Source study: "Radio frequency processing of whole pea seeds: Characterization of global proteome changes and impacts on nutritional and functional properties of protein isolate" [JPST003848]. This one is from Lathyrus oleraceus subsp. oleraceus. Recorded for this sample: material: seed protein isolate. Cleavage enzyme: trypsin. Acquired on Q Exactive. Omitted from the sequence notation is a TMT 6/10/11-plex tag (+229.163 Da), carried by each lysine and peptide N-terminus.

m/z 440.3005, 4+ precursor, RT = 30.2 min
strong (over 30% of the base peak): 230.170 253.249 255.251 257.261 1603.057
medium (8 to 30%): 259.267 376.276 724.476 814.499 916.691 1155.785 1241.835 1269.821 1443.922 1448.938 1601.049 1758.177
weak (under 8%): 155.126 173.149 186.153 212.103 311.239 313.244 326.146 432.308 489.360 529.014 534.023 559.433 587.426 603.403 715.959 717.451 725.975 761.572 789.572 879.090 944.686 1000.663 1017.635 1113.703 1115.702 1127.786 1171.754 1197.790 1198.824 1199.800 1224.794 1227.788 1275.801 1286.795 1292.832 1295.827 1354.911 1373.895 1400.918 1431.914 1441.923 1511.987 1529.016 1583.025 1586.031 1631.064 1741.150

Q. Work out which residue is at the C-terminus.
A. K (lysine).

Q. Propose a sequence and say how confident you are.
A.
1. KKPNNIK (very strong, 99%)

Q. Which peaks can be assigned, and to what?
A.
230.17: intact tag
376.28: y1
489.36: y2
559.43: a1
587.43: b1
603.40: y3
717.45: y4
814.50: y5
916.69: a2
944.69: b2
1127.79: a4
1155.79: b4
1171.75: y6
1241.84: a5
1269.82: b5
1758.18: precursor

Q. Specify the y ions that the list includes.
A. y1, y2, y3, y4, y5 and y6.